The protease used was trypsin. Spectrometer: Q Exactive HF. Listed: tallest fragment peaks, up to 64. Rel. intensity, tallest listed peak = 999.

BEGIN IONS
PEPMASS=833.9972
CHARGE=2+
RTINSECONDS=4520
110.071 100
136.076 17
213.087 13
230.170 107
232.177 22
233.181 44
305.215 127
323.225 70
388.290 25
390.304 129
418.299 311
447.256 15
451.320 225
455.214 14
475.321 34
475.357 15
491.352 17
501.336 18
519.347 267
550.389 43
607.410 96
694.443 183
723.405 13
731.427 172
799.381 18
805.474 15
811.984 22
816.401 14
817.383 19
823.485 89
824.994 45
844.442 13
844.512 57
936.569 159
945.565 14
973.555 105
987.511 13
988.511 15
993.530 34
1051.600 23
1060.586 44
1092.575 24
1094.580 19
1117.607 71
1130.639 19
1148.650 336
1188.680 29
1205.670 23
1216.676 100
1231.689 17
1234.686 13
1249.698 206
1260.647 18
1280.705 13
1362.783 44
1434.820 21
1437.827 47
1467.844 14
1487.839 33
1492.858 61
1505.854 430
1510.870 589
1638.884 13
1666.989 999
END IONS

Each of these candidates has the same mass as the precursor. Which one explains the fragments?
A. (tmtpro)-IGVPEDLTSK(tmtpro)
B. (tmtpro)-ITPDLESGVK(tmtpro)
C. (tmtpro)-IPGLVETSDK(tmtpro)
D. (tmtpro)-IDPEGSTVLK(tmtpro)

B, namely (tmtpro)-ITPDLESGVK(tmtpro). Match counts for b and y ions: 5 for A, 17 for B, 4 for C and 4 for D.

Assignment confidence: 99%
Interpreted peaks:
213.087 → internal PD
305.215 → intact tag
390.304 → a1
418.299 → b1
451.320 → y1
455.214 → internal PDLE
491.352 → a2
501.336 → b2-H2O
519.347 → b2
550.389 → y2
607.410 → y3
694.443 → y4
731.427 → b4
805.474 → y5-H2O
823.485 → y5
824.994 → p-H2O++
844.512 → b5
936.569 → y6
945.565 → a6
973.555 → b6
1051.600 → y7
1060.586 → b7
1117.607 → b8
1130.639 → y8-H2O
1148.650 → y8
1188.680 → a9
1216.676 → b9
1231.689 → y9-H2O
1249.698 → y9
1666.989 → p